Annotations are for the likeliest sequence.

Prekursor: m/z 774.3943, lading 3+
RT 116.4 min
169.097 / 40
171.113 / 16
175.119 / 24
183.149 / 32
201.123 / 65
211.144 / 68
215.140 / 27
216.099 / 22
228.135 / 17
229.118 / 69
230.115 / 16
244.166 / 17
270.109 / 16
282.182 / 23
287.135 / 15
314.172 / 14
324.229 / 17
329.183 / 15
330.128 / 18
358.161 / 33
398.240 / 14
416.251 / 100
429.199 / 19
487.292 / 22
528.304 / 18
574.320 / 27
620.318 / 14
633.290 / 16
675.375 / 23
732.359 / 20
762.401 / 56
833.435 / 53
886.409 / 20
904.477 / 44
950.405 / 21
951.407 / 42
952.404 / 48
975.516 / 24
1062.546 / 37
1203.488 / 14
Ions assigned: 169.097 internal-AP, 201.123 a2, 215.140 internal-LT, 216.099 internal-TN, 229.118 b2, 230.115 internal-SAA, 287.135 internal-TNA, 329.183 y7-H2O²⁺, 330.128 internal-EEA, 358.161 b3, 398.240 y4-H2O, 416.251 y4, 429.199 b4, 487.292 y5, 574.320 y6, 633.290 b6, 675.375 y7, 732.359 b7, 762.401 y8, 833.435 y9, 904.477 y10, 975.516 y11, 1062.546 y12
ID: VEEAFGVLTNAQSAAASTSAPTAK (prob. 0.99)
Precursor mass error: +2.8 ppm
Explained intensity: 65%
Bonds covered: 14 of 23
Protein: Polyadenylate-binding protein (pab-2, Q19579)
Residues: 668-691

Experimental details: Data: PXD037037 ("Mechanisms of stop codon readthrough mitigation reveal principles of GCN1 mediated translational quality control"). Organisms in this study: Caenorhabditis elegans and Homo sapiens. Protease for the digest: trypsin. How were the spectra acquired? On Q Exactive HF, using HCD.